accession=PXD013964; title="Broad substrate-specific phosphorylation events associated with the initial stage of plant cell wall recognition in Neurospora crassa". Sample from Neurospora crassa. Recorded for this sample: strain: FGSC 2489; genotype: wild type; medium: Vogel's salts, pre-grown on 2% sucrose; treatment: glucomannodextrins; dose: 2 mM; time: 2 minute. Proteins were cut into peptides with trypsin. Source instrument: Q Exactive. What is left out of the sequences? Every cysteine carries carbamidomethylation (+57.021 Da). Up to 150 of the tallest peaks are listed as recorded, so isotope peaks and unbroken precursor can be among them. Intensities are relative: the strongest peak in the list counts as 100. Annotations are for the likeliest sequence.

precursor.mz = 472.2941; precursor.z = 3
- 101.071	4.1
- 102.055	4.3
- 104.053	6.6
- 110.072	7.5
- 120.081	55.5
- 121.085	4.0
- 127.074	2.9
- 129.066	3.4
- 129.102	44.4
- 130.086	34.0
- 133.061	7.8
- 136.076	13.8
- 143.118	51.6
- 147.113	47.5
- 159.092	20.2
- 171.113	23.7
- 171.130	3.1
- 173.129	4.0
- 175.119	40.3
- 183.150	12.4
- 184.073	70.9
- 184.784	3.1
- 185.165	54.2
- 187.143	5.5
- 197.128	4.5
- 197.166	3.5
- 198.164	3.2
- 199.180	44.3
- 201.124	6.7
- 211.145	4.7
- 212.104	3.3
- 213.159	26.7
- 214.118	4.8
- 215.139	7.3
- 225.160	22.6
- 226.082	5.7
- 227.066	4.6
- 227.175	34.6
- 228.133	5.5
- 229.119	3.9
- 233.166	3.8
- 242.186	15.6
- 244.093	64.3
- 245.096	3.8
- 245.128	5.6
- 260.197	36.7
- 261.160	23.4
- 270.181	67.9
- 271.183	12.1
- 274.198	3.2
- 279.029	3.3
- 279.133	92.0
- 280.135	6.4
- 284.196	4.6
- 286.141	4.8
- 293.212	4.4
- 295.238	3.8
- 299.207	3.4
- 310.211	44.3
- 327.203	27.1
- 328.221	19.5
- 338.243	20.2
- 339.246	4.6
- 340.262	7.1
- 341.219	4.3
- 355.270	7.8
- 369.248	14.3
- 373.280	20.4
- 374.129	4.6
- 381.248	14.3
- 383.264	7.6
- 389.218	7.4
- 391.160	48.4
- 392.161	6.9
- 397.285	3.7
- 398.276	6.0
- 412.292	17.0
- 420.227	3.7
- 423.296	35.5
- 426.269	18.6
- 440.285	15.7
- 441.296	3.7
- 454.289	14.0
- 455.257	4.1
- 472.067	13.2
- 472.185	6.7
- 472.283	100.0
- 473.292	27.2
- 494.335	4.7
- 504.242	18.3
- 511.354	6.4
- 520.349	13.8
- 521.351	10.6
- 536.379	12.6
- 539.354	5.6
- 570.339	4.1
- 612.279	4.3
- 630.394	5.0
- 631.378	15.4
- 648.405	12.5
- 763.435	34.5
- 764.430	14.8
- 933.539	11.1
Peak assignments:
| m/z | ion |
|---|---|
| 101.071 | immonium Q |
| 120.081 | immonium F |
| 121.085 | immonium F 13C |
| 129.102 | y1-18 |
| 130.086 | y1-17 |
| 147.113 | y1 |
| 185.165 | a2 |
| 187.143 | y3^2 |
| 213.159 | b2 |
| 242.186 | a3 |
| 260.197 | y2 |
| 270.181 | b3 |
| 271.183 | b3 13C |
| 286.141 | internal GID |
| 327.203 | internal GLVG |
| 355.270 | y3-18 |
| 369.248 | internal VGLV |
| 373.280 | y3 |
| 383.264 | b4 |
| 389.218 | internal QFL |
| 391.160 | internal DQF |
| 392.161 | internal DQF 13C |
| 504.242 | internal IDQF |
| 520.349 | y4 |
| 539.354 | b6 |
| 631.378 | y5-17 |
| 648.405 | y5 |
| 763.435 | y6 |
| 933.539 | y8 |
Peptide: IVGLVGIDQFLLK 99%
Calculated mass: 1413.8595 Da | Share of listed intensity explained: 37% | Cleavages seen: 11 of 12 | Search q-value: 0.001 | Protein match: Elongation factor 2 (cot-3, Q96X45) | Location: 454-466 | Taxon: Neurospora crassa | Specificity: one end was not made by the enzyme | Order not shown by the fragments: I1-V2